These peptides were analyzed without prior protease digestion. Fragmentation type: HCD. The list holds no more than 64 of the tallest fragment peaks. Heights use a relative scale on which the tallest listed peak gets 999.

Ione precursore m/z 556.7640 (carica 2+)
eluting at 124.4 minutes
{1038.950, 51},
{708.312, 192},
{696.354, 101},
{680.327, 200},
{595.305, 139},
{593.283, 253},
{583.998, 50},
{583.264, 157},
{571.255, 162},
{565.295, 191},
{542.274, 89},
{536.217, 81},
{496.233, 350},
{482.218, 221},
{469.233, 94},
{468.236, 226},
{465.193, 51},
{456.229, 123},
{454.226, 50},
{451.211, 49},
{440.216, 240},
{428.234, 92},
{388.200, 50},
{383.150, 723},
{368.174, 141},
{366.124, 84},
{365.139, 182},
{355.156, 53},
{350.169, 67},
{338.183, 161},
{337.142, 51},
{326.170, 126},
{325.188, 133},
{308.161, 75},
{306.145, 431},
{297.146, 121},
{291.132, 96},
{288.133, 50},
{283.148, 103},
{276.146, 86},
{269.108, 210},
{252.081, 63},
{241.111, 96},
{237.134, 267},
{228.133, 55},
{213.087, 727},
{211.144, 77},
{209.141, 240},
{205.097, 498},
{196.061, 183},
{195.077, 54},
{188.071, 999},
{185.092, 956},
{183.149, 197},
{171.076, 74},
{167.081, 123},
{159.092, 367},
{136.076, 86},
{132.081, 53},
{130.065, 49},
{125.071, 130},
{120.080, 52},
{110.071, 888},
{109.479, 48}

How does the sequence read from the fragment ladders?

Taking the precursor at m/z 556.7640 with its charge of 2+, we get a neutral mass of 1111.513 Da.

Series: y; read from: C-terminus; start: water plus a proton (19.018):
y1 205.097: +186.079 = W
y2 306.145: +101.048 = T
y4 542.274: +236.129 = maybe H + V; order not shown
Interval from the last y ion to the full peptide (MH+): 570.25 = an open gap

Starting from a proton (1.007), the b series reads from the N-terminus:
b2 213.087: +212.080 = maybe D + P; order not shown
b3 326.170: +113.083 = L/I
b4 440.216: +114.046 = N
b5 571.255: +131.039 = M
b6 708.312: +137.057 = H
(MH+ - H2O) less the final b ion: 386.20 = an open gap

The complement of y 306.145 lies 99.07 from b 708.312: V

So far the sequence reads [gap 212.080]LNMHVTW, with masses in place of the unread parts. Mass does not tell L from I, so L stands for either.

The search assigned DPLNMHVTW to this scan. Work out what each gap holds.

DP accounts for the 212.080 gap (calc. 212.080).
Calculated mass 1111.512 Da; observed 1111.513 Da.

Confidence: very high
Annotated peaks: 110.071 is imm H | 159.092 is imm W | 185.092 is a2 | 195.077 is b2-H2O | 205.097 is y1 | 213.087 is b2 | 288.133 is y2-H2O | 306.145 is y2 | 308.161 is b3-H2O | 325.188 is PLN internal | 326.170 is b3 | 338.183 is HVT internal | 368.174 is MHV internal | 383.150 is NMH internal | 440.216 is b4 | 456.229 is PLNM internal | 482.218 is NMHV internal | 496.233 is LNMH internal | 542.274 is y4 | 571.255 is b5 | 593.283 is PLNMH internal | 708.312 is b6